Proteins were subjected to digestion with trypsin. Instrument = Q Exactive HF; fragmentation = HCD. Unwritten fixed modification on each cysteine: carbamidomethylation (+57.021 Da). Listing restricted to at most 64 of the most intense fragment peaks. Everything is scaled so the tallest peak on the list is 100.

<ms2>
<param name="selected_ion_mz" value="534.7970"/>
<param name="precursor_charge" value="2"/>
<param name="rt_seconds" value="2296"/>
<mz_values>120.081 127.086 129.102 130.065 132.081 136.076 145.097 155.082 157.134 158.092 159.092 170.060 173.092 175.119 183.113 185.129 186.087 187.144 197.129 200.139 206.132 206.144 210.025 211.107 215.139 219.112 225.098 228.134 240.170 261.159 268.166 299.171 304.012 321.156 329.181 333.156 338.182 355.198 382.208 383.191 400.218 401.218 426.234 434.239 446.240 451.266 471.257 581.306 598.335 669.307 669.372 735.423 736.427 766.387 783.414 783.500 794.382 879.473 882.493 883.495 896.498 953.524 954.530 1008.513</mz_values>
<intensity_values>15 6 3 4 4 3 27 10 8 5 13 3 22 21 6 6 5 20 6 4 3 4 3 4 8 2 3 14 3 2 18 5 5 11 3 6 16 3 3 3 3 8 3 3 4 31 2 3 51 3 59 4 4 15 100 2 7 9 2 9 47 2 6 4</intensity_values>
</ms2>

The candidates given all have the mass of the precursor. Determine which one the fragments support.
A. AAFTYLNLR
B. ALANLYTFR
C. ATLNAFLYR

C

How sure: firm, 99%
Labelled peaks:
ion	m/z
F immonium	120.081
Y immonium	136.076
a2	145.097
b2-H2O	155.082
y1-NH3	158.092
b2	173.092
y1	175.119
internal NA	186.087
internal TL-CO	187.144
internal TL-H2O	197.129
internal LN-CO	200.139
internal TL	215.139
internal AF	219.112
internal LN	228.134
internal FL	261.159
b3-H2O	268.166
internal LNA	299.171
y2-NH3	321.156
internal TLN	329.181
internal NAF	333.156
y2	338.182
b4-H2O	382.208
b4-NH3	383.191
b4	400.218
y3-NH3	434.239
internal LNAF	446.240
y3	451.266
b5	471.257
y4-NH3	581.306
y4	598.335
y5	669.372
y6-NH3	766.387
y6	783.414
y7-NH3	879.473
y7	896.498